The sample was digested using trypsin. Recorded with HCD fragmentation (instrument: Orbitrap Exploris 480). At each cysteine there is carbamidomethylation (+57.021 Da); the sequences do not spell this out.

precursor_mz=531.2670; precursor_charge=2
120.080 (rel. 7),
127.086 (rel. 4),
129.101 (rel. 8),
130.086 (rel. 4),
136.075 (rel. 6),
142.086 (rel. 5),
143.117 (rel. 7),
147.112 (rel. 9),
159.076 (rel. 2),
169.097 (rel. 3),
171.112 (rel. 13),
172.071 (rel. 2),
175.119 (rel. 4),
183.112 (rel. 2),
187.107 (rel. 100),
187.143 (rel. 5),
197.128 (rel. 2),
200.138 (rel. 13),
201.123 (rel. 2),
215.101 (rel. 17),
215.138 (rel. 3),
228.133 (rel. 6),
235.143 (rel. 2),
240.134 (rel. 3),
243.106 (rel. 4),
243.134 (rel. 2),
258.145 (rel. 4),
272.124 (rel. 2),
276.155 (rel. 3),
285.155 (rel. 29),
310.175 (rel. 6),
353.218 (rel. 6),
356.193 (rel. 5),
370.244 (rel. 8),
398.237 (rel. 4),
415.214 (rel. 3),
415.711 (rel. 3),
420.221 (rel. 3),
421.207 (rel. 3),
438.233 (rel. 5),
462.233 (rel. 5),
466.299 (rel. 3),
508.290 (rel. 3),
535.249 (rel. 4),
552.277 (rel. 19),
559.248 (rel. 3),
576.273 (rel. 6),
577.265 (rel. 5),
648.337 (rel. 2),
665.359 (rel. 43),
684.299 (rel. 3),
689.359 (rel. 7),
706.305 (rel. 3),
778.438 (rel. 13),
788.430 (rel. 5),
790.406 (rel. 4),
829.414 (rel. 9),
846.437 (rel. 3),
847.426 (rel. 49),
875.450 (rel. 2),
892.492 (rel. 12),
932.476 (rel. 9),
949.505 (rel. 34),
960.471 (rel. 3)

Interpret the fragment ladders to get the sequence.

Charge 2+ and m/z 531.2670 put the neutral mass of the precursor at 1060.519 Da.

The y ions, taken from the C-terminus, build up from water plus a proton (19.018):
y1 147.112: +128.094 = K
y2 276.155: +129.043 = E
y3 462.233: +186.078 = W
y4 576.273: +114.040 = N
y5 689.359: +113.086 = L/I
y6 790.406: +101.047 = T
y7 847.426: +57.020 = G
From the final y ion to the full peptide (MH+): 214.10 = a gap (could be D + V, in either order)

From the N-terminus, the b series, with one proton (1.007) as its origin:
b2 215.101: +214.094 = a gap (could be D + V, in either order)
b3 272.124: +57.023 = G

Partial sequence: [gap 214.094]GTLNWEK. L is written for L/I.

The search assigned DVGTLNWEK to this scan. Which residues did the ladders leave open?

214.094: DV, 214.095 by calculation
Its calculated mass is 1060.519 Da, and the precursor gives 1060.519.

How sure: 99%
Peak labels: y1-H2O at 129.101, y1-NH3 at 130.086, y1 at 147.112, int GT at 159.076, a2 at 187.107, int TL-CO at 187.143, int TL-H2O at 197.128, int LN-CO at 200.138, b2 at 215.101, int TL at 215.138, int LN at 228.133, y2-H2O at 258.145, b3 at 272.124, y2 at 276.155, y7-H2O++ at 415.214, y3 at 462.233, y4-NH3 at 559.248, y4 at 576.273, y5 at 689.359, y6 at 790.406, y7-H2O at 829.414, y7 at 847.426